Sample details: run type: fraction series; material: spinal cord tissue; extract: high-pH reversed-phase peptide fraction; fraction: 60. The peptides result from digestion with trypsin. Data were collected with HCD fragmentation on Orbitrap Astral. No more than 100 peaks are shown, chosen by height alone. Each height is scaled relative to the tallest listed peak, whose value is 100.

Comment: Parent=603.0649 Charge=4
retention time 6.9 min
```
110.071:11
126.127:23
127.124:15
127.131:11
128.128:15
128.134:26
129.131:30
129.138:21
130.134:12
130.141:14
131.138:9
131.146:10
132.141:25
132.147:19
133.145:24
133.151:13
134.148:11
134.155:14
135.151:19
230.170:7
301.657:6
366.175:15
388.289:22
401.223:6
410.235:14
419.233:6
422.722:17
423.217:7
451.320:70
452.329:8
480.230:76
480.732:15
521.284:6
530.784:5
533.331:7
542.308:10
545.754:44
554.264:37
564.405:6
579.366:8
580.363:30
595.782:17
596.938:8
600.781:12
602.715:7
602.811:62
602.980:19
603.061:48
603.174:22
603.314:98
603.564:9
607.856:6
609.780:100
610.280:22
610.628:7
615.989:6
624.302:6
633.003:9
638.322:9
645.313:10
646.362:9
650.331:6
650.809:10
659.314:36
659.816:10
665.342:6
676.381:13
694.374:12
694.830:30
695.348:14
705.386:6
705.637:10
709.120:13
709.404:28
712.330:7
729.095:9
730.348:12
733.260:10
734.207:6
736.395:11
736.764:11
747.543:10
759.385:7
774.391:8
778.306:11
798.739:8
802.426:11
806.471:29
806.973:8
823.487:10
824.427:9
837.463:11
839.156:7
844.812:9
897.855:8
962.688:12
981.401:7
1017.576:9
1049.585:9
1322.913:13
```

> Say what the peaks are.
[(451.320, "y1"), (580.363, "y2"), (709.404, "y3"), (837.463, "y4"), (419.233, "y4(2+)"), (301.657, "b2(2+)"), (366.175, "b3(2+)"), (422.722, "b4(2+)"), (480.230, "b5(2+)"), (545.754, "b6(2+)"), (609.780, "b7(2+)"), (659.314, "b8(2+)"), (694.830, "b9(2+)"), (730.348, "b10(2+)"), (410.235, "y4-18(2+)"), (774.391, "y11-18(2+)"), (600.781, "b7-18(2+)"), (650.809, "b8-17(2+)"), (603.061, "prec(4+)"), (110.071, "immonium H"), (126.127, "reporter ion"), (127.124, "reporter ion"), (127.131, "reporter ion"), (128.128, "reporter ion"), (128.134, "reporter ion"), (129.131, "reporter ion"), (129.138, "reporter ion"), (130.134, "reporter ion"), (130.141, "reporter ion"), (131.138, "reporter ion"), (131.146, "reporter ion"), (132.141, "reporter ion"), (132.147, "reporter ion"), (133.145, "reporter ion"), (133.151, "reporter ion"), (134.148, "reporter ion"), (134.155, "reporter ion"), (135.151, "reporter ion"), (480.732, "b5(2+) 13C"), (603.314, "prec(4+) 13C"), (603.564, "prec(4+) 13C2"), (610.280, "b7(2+) 13C"), (659.816, "b8(2+) 13C")]

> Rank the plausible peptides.
[TMTpro]-C[Carbamidomethyl]HELDMQVAALQEEK[TMTpro], 99%

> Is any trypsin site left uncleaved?
There are none.

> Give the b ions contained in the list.
b2, b3, b4, b5, b6, b7, b8, b9 and b10.

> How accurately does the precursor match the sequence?
A theoretical m/z of 603.0654 puts the error at -0.8 ppm.